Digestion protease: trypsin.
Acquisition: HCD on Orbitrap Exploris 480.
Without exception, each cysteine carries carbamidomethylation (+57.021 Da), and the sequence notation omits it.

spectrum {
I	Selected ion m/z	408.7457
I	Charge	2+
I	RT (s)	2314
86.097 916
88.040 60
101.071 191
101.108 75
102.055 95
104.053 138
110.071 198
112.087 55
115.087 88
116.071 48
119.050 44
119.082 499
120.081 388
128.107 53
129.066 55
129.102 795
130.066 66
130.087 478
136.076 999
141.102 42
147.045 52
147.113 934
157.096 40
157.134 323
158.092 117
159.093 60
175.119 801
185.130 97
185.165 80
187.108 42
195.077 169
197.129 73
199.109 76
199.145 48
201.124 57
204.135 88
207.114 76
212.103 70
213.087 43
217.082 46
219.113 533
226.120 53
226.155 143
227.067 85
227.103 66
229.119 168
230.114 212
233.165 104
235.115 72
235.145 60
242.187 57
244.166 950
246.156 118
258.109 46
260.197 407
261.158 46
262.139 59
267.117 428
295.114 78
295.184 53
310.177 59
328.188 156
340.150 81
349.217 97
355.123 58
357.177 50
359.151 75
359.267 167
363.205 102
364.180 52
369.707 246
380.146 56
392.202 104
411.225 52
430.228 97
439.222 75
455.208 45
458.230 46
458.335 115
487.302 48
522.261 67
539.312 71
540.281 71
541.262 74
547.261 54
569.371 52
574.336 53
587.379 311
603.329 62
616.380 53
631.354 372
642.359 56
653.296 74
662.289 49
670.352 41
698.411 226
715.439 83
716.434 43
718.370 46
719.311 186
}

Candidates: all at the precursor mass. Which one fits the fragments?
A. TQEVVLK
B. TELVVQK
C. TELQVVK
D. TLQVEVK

Option A. The b and y ions that match come to 8 for A, 2 for B, 2 for C and 2 for D.

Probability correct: 0.99
Assignments:
mz,ion
86.10,imm. L/I
101.07,imm. Q
101.11,imm. K
102.06,imm. E
129.10,y1-H2O
130.09,y1-NH3
147.11,y1
212.10,b2-H2O
213.09,b2-NH3
230.11,b2
242.19,y2-H2O
260.20,y2
310.18,internal EVV-H2O
328.19,internal EVV
349.22,y6-H2O^2
357.18,internal QEV
359.27,y3
430.23,a4
458.23,b4
458.34,y4
569.37,y5-H2O
587.38,y5
698.41,y6-NH3
715.44,y6